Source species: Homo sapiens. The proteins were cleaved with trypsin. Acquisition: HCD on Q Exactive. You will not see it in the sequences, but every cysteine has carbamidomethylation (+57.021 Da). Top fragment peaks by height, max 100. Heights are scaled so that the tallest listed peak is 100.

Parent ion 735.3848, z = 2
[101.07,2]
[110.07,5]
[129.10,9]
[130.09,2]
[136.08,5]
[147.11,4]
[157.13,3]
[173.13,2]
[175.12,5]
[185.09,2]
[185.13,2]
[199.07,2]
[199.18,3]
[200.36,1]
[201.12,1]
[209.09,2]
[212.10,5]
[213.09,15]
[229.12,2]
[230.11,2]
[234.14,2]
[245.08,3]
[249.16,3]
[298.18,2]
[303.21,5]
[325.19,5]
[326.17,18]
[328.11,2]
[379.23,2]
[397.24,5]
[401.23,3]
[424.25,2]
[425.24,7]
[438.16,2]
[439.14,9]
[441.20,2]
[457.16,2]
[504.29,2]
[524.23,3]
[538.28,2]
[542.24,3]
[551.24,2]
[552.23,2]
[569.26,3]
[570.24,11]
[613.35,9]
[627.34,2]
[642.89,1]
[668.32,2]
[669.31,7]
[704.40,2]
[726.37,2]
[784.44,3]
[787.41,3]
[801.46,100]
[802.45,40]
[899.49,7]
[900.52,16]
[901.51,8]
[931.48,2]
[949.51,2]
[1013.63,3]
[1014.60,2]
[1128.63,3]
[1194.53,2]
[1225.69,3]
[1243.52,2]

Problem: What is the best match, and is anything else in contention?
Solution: EDPN[Deamidated]LVPSISNKR
Confidence: 90%

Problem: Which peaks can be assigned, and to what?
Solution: 801.46 (y7); 326.17 (internal PN[Deamidated]L); 900.52 (y8); 213.09 (internal DP); 570.24 (b5); 613.35 (y11++); 439.14 (b4-H2O); 669.31 (b6); 425.24 (internal PN[Deamidated]LV); 175.12 (y1); 397.24 (internal LVPS); 303.21 (y2); 1128.63 (y10); 401.23 (y7++); 1225.69 (y11); 542.24 (a5); 245.08 (b2); 552.23 (b5-H2O); 457.16 (b4); 704.40 (y6); 298.18 (internal PSI); 627.34 (internal PSISNK); 504.29 (y4); 185.09 (internal PS); 328.11 (internal DPN[Deamidated]); 173.13 (internal SI-CO); 229.12 (internal N[Deamidated]L); 726.37 (precursor-H2O++); 441.20 (internal DPN[Deamidated]L); 201.12 (internal SI)

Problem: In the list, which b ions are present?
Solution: b2, b4, b5 and b6.